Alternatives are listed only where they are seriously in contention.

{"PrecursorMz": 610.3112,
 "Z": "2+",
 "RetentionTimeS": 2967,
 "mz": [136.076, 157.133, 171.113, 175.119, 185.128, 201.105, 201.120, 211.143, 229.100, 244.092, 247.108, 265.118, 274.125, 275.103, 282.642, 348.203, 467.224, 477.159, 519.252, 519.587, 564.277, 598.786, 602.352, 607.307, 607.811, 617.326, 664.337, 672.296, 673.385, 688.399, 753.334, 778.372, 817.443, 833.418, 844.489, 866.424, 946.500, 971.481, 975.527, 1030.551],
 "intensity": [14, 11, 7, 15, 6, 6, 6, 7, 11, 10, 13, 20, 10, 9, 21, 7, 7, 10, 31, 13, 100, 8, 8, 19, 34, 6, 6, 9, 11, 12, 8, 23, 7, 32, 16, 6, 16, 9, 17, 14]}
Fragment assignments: y6 602.352; y7 673.385; y8 833.418; y9 946.500; b3 274.125
Sequences that fit: {"AAMLC[Carbamidomethyl]AGIDGIK": "85%"}
Modifications: carbamidomethylation on C5
Cleavages seen: 4 of 11
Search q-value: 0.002
Protein match: Glutamine synthetase (glnA, P77961)
Taxon: Synechocystis sp.
Precursor neutral mass: 1218.608 Da
Specificity: one end was not made by the enzyme

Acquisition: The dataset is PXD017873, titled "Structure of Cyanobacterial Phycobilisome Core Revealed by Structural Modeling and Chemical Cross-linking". The sample under study is from Synechocystis sp. PCC 6803 substr. GT-S. Recorded for this sample: treatment: BS3 chemical cross-linking. Cleaved with trypsin. The mass spectrometer was Q Exactive HF.